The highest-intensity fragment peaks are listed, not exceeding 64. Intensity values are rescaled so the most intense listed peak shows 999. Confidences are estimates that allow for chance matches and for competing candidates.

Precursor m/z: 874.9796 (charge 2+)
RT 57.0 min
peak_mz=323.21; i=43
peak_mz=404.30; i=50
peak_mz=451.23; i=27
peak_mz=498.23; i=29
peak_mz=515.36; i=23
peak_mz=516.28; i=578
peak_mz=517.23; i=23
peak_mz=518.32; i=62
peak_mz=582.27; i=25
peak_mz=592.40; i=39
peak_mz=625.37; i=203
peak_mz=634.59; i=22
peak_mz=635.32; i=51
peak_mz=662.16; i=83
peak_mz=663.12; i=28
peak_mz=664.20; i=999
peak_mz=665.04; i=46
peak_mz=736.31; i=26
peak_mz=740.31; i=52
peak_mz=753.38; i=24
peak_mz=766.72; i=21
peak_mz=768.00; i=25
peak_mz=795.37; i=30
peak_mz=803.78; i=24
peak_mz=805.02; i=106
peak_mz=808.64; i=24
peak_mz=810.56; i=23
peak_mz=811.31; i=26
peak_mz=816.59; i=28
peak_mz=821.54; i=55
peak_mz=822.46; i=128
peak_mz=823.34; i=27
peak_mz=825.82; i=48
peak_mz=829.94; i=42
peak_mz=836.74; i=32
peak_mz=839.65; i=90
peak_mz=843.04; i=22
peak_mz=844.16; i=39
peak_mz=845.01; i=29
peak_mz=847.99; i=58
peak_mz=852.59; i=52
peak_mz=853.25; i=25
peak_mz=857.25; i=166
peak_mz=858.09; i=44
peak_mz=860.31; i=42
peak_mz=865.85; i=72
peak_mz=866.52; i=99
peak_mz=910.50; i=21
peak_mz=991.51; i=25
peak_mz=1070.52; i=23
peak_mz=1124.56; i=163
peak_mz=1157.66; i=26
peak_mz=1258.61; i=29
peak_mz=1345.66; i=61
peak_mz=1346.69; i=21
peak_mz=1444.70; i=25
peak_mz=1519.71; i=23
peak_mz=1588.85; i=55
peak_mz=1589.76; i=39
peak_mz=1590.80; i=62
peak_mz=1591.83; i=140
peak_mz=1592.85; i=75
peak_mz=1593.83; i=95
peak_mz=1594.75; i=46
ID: (tmtpro)-VSTSGSSVDSSK(tmtpro) - 0.99
Modified residues: a TMTpro tag on the N-terminus and a TMTpro tag on K12
Calculated mass: 1747.9449 Da
Intensity explained: 43%
Cleavages seen: 9 of 11
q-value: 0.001
Protein match: Mediator of RNA polymerase II transcription subunit 1 (MED1, Q15648)
Species: Homo sapiens
Precursor neutral mass: 1747.945 Da
Fragment assignments: 404.30 (b1), 451.23 (y1), 592.40 (b3), 625.37 (y3), 664.20 (y11-H2O^2+), 736.31 (b5), 740.31 (y4), 821.54 (y5-H2O), 822.46 (y5-NH3), 839.65 (y5), 910.50 (b7), 991.51 (b8-H2O), 1070.52 (y8), 1124.56 (b9), 1157.66 (y9), 1258.61 (y10), 1345.66 (y11), 1346.69 (y11 isotope)

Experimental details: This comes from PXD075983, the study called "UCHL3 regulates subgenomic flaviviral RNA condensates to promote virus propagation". This sample is of Homo sapiens origin. Conditions of this sample: strain: HEK293; material: streptavidin pulldown of cell lysate; extract: biotinylated proteins (BASU proximity labelling, streptavidin enrichment); mixed conditions: ZIKV sfRNA-BoxB or control RNA motif, Zika virus or mock infection. Digestion was done with trypsin. Fragmentation was carried out by CID, with Q Exactive HF as the instrument. Fragments were measured at unit resolution, so match them within 0.5 m/z.